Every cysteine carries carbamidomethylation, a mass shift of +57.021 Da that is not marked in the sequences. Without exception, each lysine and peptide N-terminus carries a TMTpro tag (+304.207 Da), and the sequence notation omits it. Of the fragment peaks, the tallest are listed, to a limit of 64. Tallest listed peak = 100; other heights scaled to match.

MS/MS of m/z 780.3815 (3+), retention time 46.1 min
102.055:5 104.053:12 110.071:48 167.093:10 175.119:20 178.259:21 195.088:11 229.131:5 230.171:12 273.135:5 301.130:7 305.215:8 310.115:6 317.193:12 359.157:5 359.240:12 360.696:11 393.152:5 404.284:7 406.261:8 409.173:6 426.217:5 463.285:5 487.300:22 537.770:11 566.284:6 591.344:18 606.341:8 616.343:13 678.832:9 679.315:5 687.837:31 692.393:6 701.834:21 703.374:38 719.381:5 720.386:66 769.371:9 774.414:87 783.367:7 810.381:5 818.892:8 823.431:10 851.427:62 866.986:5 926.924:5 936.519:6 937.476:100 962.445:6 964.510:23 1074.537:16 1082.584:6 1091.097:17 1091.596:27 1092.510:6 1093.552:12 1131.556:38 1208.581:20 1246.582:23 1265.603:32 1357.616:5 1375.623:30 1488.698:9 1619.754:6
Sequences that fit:
1. TGQEMIEDGHYASEAVAAR [secure, 99%]
Calculated monoisotopic mass: 2338.1184 Da | Precursor mass error: +1.8 ppm | Intensity explained: 81% | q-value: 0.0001 | From protein: Spectrin alpha chain, erythrocytic 1 (Spta1, P08032) | Species: Mus musculus | Measured neutral mass: 2338.123 Da | Order not shown by the fragments: none
Fragment assignments:
102.055 E immonium
104.053 M immonium
110.071 H immonium
167.093 internal GH-CO
175.119 y1
195.088 internal GH
229.131 y2-NH3
273.135 internal HY-CO
301.130 internal HY
305.215 intact tag
310.115 internal DGH
317.193 y3
359.157 internal ASEA
406.261 b1
463.285 b2
487.300 y5
537.770 y10++
566.284 y11++
591.344 b3
616.343 y6
679.315 y13-H2O++
692.393 a4
701.834 b10++
703.374 y7
720.386 b4
774.414 y8
783.367 b11++
810.381 y15++
818.892 b12++
823.431 a5
851.427 b5
926.924 b14++
936.519 a6
937.476 y9
962.445 b15++
964.510 b6
1074.537 y10
1093.552 b7
1131.556 y11
1208.581 b8
1246.582 y12
1265.603 b9
1357.616 y13-H2O
1375.623 y13
1488.698 y14
1619.754 y15

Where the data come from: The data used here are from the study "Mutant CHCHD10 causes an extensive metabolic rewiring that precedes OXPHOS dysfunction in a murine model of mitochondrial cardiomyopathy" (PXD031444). Taxonomy: Mus musculus. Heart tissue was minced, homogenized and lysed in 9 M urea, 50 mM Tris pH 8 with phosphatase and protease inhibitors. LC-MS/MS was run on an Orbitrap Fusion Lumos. Conditions of this sample: material: heart. The sample was digested using trypsin. Peptides were fragmented with HCD and the spectra were recorded on Orbitrap Fusion Lumos.